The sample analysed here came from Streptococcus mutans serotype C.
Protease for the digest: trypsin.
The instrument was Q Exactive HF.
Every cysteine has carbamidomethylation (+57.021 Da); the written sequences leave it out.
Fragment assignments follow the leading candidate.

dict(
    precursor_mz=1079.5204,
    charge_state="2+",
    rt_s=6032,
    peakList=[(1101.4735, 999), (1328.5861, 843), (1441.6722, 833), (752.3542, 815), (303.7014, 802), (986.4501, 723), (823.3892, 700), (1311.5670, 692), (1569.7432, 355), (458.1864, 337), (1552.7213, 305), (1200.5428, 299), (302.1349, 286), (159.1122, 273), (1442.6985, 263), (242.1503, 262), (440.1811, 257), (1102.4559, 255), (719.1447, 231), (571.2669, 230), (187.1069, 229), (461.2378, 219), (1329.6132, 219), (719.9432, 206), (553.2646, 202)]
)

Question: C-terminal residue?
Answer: K, lysine.

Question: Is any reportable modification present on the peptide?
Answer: None to report.

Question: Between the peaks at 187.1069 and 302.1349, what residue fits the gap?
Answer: gap=115.0280; residue=aspartate (D); residue mass=115.0269

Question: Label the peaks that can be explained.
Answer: y5 461.2378 | y8 752.3542 | y9 823.3892 | y10 986.4501 | y11 1101.4735 | y12 1200.5428 | y13 1328.5861 | y14 1441.6722 | y15 1569.7432 | b2 187.1069 | b3 302.1349 | y13-NH3 1311.5670 | y15-NH3 1552.7213 | b5-H2O 458.1864 | b6-H2O 571.2669 | a2 159.1122 | int. IQ 242.1503

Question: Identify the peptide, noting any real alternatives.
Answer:
  SVDSSIQIQVDYAGSFGDAAK	almost certain

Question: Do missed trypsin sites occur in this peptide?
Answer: None were missed.

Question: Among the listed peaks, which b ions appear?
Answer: b2 and b3.